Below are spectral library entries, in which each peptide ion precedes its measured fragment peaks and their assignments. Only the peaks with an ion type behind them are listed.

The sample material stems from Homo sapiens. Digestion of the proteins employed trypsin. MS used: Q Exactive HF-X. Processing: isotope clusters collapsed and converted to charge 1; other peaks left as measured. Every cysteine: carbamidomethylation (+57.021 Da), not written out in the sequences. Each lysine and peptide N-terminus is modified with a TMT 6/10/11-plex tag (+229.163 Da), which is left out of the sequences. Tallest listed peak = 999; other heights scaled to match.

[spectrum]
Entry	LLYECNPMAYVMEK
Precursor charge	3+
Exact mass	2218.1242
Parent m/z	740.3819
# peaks
- 102.055;110 E immonium
- 133.043;101 C(cam) immonium
- 136.076;424 Y immonium
- 230.170;829 whole tag
- 300.138;155 internal PMA
- 376.276;730 y1+
- 456.339;120 b2+
- 505.318;416 y2+
- 619.402;186 b3+
- 636.359;805 y3+
- 735.427;374 y4+
- 748.446;209 b4+
- 898.490;257 y5+
- 908.477;239 b5+
- 969.529;224 y6+
- 1022.518;999 b6+
- 1102.546;101 b7-NH3+
- 1119.570;281 b7+
- 1250.614;90 b8+
- 1321.651;107 b9+
Chance of being right: 99%